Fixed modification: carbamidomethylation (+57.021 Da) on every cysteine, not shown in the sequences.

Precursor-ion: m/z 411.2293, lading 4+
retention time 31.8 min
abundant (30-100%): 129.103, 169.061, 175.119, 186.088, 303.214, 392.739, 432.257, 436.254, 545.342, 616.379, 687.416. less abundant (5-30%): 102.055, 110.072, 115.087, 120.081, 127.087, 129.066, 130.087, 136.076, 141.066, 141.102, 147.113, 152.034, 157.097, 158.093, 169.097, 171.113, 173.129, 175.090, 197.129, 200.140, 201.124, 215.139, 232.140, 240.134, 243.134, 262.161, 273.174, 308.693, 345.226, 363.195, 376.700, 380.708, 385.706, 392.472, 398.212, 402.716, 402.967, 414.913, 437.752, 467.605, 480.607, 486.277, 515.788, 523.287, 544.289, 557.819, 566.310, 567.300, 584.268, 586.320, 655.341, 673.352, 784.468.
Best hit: GQGSAKELSPAALEKR - secure, 99%
Molecular formula: C69H120N22O24
Mass error: +2.1 ppm
Precursor neutral mass: 1640.888 Da
Fragment annotation: Imm-E (102.055); internal-PA-CO (141.102); a2 (158.093); b2-NH3 (169.061); internal-PA (169.097); internal-LS-CO (173.129); y1 (175.119); b2 (186.088); internal-AK (200.140); internal-LS (201.124); internal-EL-CO (215.139); internal-PAA (240.134); internal-EL (243.134); y7^3 (262.161); y4^2 (273.174); y2 (303.214); y5^2 (308.693); y7^2 (392.739); y3 (432.257); y8^2 (436.254); y14^3 (486.277); y4 (545.342); y5 (616.379); y6 (687.416); y7 (784.468)

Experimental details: Organism of origin: Homo sapiens. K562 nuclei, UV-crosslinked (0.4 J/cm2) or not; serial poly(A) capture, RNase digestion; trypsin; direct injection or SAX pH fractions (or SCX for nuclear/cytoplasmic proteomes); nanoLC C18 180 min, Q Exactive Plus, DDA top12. Sample conditions: strain: K562; material: nuclear fraction; extract: total protein; method: nanoLC-MS/MS Q Exactive Plus, data-dependent. The proteins underwent trypsin digestion. Which fragmentation method? HCD.